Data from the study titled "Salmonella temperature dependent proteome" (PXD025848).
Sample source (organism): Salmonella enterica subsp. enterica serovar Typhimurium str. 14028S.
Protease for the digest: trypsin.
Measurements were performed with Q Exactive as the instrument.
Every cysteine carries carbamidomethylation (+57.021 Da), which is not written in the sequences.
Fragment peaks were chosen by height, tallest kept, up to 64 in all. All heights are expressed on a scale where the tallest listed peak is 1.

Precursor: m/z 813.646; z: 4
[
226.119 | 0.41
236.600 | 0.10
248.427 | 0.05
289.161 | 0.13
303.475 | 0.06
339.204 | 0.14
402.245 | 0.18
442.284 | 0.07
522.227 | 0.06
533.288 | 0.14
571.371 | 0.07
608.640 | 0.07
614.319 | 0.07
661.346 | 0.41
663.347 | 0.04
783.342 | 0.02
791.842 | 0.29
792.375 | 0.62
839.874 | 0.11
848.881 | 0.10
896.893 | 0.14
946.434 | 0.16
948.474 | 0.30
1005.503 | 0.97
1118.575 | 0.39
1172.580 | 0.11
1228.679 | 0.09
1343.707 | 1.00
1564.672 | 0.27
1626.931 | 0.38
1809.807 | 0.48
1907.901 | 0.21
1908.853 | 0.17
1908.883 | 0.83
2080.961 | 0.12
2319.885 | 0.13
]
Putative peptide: WTDQSGQERYTTEINVPQIGGVMQMLGGR
Match probability: 90%
Also possible: none close
Modifications: none; Molecular formula: C138H219N41O46S2; Calculated monoisotopic mass: 3250.5499 Da; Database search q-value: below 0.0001; Precursor neutral mass: 3250.555 Da
Assignments: y13 at 1343.707, y10 at 1005.503, b16 at 1908.883, y7 at 792.375, b15 at 1809.807, y6 at 661.346, PQ internal at 226.119, y11 at 1118.575, y9 at 948.474, b13^2 at 791.842, b13-H2O at 1564.672, y4 at 402.245, b16-NH3^2 at 946.434, y5 at 533.288, b15-NH3^2 at 896.893, PQI internal at 339.204, y3 at 289.161, b14-NH3^2 at 839.874, b13-NH3^2 at 783.342